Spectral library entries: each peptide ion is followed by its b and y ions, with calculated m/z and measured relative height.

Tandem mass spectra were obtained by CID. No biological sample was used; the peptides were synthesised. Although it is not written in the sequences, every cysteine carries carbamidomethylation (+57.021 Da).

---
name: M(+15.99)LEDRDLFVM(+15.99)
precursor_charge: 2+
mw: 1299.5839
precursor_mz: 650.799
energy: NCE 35
data:
  261.13: 5  # b2
  265.12: 34  # y2
  388.67: 1  # b6(2+)
  390.17: 4  # b3
  412.19: 30  # y3
  445.21: 3  # b7(2+)
  456.22: 2  # y7(2+)
  505.20: 3  # b4
  518.74: 18  # b8(2+)
  520.74: 3  # y8(2+)
  525.27: 4  # y4
  568.28: 31  # b9(2+)
  577.28: 3  # y9(2+)
  640.30: 5  # y5
  661.30: 7  # b5
  776.32: 4  # b6
  796.40: 2  # y6
  889.41: 52  # b7
  911.43: 5  # y7
  1036.48: 81  # b8
  1040.47: 8  # y8
  1135.55: 100  # b9

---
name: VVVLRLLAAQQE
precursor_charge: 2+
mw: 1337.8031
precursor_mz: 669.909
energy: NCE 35
data:
  276.12: 15  # y2
  298.21: 17  # b3
  404.18: 16  # y3
  411.30: 1  # b4
  475.21: 33  # y4
  532.35: 3  # b10(2+)
  546.25: 65  # y5
  567.40: 7  # b5
  570.84: 5  # y10(2+)
  596.38: 27  # b11(2+)
  620.37: 2  # y11(2+)
  659.34: 3  # y6
  680.48: 6  # b6
  772.42: 5  # y7
  793.57: 100  # b7
  864.60: 85  # b8
  928.52: 3  # y8
  935.64: 52  # b9
  1041.61: 3  # y9
  1063.70: 27  # b10
  1140.67: 2  # y10

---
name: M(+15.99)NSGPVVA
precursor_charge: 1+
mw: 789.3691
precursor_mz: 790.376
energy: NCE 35
data:
  262.09: 2  # b2
  349.12: 2  # b3
  385.24: 10  # y4
  406.14: 2  # b4
  442.27: 9  # y5
  529.30: 14  # y6
  602.26: 29  # b6
  701.33: 100  # b7

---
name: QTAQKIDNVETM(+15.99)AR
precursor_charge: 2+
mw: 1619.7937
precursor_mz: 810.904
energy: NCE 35
data:
  494.24: 25  # y4
  596.80: 17  # y10(2+)
  623.28: 33  # y5
  670.39: 8  # b6
  696.35: 33  # y12(2+)
  722.35: 17  # y6
  746.87: 8  # y13(2+)
  785.42: 17  # b7
  836.39: 75  # y7
  951.42: 100  # y8
  1064.50: 83  # y9
  1192.60: 25  # y10

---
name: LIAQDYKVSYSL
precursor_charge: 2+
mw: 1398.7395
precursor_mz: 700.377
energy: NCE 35
data:
  219.13: 18  # y2
  227.18: 23  # b2
  298.21: 12  # b3
  382.20: 16  # y3
  416.73: 2  # b7(2+)
  426.27: 14  # b4
  430.23: 4  # y7(2+)
  466.27: 1  # b8(2+)
  469.23: 13  # y4
  509.78: 3  # b9(2+)
  541.30: 26  # b5
  551.77: 18  # y9(2+)
  568.30: 22  # y5
  587.29: 66  # y10(2+)
  591.31: 12  # b10(2+)
  634.83: 84  # b11(2+)
  643.83: 34  # y11(2+)
  704.36: 13  # b6
  832.46: 19  # b7
  859.46: 41  # y7
  931.52: 51  # b8
  974.48: 73  # y8
  1018.56: 48  # b9
  1102.54: 33  # y9
  1173.58: 100  # y10
  1181.62: 62  # b10
  1268.65: 6  # b11
  1286.66: 2  # y11

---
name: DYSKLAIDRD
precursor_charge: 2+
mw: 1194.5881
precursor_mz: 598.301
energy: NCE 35
data:
  279.10: 7  # b2
  290.15: 18  # y2
  366.13: 7  # b3
  405.17: 16  # y3
  415.74: 15  # y7(2+)
  459.26: 25  # y8(2+)
  494.22: 6  # b4
  518.26: 31  # y4
  531.78: 23  # b9(2+)
  540.79: 91  # y9(2+)
  589.29: 86  # y5
  607.31: 16  # b5
  678.35: 11  # b6
  702.38: 100  # y6
  791.43: 8  # b7
  830.47: 16  # y7
  906.46: 10  # b8
  917.51: 18  # y8
  1062.56: 1  # b9

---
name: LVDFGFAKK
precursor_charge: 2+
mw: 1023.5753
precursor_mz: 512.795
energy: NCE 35
data:
  147.11: 2  # y1
  213.16: 19  # b2
  275.21: 1  # y2
  275.67: 2  # y5(2+)
  328.19: 18  # b3
  346.24: 3  # y3
  349.21: 5  # y6(2+)
  406.72: 27  # y7(2+)
  439.74: 2  # b8(2+)
  456.25: 20  # y8(2+)
  475.26: 3  # b4
  493.31: 6  # y4
  532.28: 2  # b5
  550.33: 17  # y5
  679.34: 4  # b6
  697.40: 29  # y6
  750.38: 7  # b7
  812.43: 100  # y7
  878.48: 8  # b8
  911.50: 5  # y8

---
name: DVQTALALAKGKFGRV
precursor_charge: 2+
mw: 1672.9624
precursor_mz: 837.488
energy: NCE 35
data:
  331.21: 6  # y3
  343.16: 4  # b3
  444.21: 9  # b4
  478.28: 19  # y4
  488.31: 3  # y9(2+)
  506.30: 1  # b10(2+)
  515.25: 9  # b5
  523.83: 4  # y10(2+)
  534.81: 1  # b11(2+)
  580.37: 9  # y11(2+)
  598.85: 3  # b12(2+)
  606.37: 16  # y5
  615.89: 6  # y12(2+)
  628.33: 13  # b6
  663.39: 100  # y6
  666.41: 16  # y13(2+)
  672.39: 5  # b13(2+)
  699.37: 26  # b7
  700.90: 16  # b14(2+)
  730.44: 34  # y14(2+)
  778.95: 78  # b15(2+)
  779.98: 63  # y15(2+)
  791.49: 63  # y7
  812.45: 18  # b8
  862.53: 77  # y8
  883.49: 17  # b9
  975.61: 72  # y9
  1011.58: 2  # b10
  1046.65: 89  # y10
  1068.60: 6  # b11
  1159.73: 58  # y11
  1196.70: 14  # b12
  1230.77: 20  # y12
  1331.82: 17  # y13
  1343.77: 4  # b13
  1400.79: 3  # b14
  1459.87: 1  # y14